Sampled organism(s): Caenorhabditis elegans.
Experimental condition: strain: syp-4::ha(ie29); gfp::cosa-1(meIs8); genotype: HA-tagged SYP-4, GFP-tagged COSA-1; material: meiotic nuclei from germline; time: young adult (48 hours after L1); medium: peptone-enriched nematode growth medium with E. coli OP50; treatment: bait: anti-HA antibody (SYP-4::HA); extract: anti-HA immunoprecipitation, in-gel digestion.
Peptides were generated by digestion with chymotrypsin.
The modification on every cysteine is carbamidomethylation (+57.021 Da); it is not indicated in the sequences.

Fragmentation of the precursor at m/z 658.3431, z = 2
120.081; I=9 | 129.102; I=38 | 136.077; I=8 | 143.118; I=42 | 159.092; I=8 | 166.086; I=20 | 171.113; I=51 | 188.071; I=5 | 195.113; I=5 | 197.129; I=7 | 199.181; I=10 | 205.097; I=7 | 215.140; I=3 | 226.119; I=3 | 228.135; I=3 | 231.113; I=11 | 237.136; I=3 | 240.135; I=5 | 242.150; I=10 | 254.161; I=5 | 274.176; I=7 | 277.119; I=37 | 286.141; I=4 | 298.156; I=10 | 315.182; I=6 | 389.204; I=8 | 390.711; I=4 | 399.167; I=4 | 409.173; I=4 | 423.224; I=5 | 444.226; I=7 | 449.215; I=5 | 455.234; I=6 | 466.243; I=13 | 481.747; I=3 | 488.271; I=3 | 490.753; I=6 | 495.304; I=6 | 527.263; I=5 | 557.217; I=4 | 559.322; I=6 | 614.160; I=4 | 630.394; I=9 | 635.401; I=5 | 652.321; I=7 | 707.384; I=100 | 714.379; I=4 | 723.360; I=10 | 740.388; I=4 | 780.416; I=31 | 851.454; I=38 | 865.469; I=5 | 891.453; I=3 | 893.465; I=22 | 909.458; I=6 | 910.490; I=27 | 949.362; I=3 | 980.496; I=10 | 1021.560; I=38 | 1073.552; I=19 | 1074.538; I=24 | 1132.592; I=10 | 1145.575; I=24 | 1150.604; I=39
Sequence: AVAPRPDWKEF
ID confidence: confident
PTMs: none
Chemical formula: C62H90N16O16
Calculated monoisotopic mass: 1314.6721 Da
Mass error: -0.3 ppm
Explained intensity: 62%
Backbone bonds with an ion: 7 of 10
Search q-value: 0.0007
From protein: Putative thiosulfate sulfurtransferase mpst-1 (mpst-1, O17730)
Residues: 34-44
Species: Caenorhabditis elegans
Observed mass: 1314.672 Da
Fragment ions: 120.08: imm F, 143.12: a2, 159.09: imm W, 166.09: y1, 171.11: b2, 242.15: b3, 254.16: PR internal, 277.12: y2-H2O, 315.18: WK internal, 399.17: PDW internal, 423.22: y3, 444.23: WKE internal, 466.24: PRPD internal, 495.30: b5, 527.26: PDWK internal, 652.32: PRPDW internal, 707.38: b7, 780.42: PRPDWK internal, 865.47: a8, 893.47: b8, 1021.56: b9, 1074.54: y8, 1132.59: b10-H2O, 1145.58: y9, 1150.60: b10